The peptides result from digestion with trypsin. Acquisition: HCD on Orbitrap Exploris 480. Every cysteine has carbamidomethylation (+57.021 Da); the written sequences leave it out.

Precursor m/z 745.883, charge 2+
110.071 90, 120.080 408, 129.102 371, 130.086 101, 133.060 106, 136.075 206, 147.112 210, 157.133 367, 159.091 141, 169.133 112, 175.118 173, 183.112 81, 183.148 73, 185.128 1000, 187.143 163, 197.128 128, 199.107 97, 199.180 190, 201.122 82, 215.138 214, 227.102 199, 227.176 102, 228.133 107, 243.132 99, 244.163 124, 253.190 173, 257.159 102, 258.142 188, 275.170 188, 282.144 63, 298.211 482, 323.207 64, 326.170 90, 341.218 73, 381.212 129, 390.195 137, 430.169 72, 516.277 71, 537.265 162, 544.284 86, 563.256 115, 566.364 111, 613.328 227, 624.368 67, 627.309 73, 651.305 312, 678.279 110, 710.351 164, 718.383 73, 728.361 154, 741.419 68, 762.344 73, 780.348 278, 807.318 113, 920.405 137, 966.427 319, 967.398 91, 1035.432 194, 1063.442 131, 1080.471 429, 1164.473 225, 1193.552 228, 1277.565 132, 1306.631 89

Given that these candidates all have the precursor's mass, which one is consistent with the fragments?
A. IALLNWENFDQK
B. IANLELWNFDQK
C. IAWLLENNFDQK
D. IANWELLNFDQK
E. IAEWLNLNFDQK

(A)
The number of matched b and y ions is 12 for A, 7 for B, 7 for C, 7 for D and 8 for E.

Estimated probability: 99%
Annotated peaks:
147.112	y1 +K
275.170	y2 +Q
390.195	y3 +D
537.265	y4 +F
651.305	y5 +N
780.348	y6 +E
966.427	y7 +W
1080.471	y8 +N
1193.552	y9 +L
1306.631	y10 +L
185.128	b2 +IA
298.211	b3 +L
129.102	y1-H2O
130.086	y1-NH3
257.159	y2-H2O
258.142	y2-NH3
762.344	y6-H2O
1063.442	y8-NH3
157.133	a2
199.180	LL-CO internal
227.176	LL internal
228.133	LN internal
341.218	LLN internal
430.169	NWE internal
120.080	imm(F)
159.091	imm(W)